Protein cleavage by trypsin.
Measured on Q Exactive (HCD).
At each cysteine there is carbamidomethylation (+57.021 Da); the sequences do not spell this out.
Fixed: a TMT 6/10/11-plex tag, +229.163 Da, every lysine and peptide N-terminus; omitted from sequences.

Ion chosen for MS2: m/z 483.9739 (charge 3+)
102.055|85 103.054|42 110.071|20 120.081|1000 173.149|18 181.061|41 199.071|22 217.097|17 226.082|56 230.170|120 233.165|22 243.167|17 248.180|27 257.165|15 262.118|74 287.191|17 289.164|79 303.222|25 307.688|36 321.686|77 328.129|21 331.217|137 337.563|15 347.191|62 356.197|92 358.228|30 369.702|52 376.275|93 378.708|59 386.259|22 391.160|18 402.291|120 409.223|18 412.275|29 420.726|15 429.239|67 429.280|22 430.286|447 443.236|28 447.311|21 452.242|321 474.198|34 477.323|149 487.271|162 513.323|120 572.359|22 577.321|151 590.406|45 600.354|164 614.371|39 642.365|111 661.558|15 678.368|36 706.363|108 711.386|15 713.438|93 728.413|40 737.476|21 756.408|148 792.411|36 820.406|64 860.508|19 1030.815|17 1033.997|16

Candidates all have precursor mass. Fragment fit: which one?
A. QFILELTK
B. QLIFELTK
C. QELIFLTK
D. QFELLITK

QELIFLTK, labeled C. In terms of matched b and y ions, the counts are 5 for A, 5 for B, 9 for C and 5 for D.

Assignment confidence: 99%
Assigned peaks: 376.28 -> y1, 477.32 -> y2, 590.41 -> y3, 737.48 -> y4, 358.23 -> b1, 487.27 -> b2, 600.35 -> b3, 713.44 -> b4, 860.51 -> b5, 287.19 -> y3-NH3++, 572.36 -> a3, 102.06 -> imm E, 120.08 -> imm F, 230.17 -> whole tag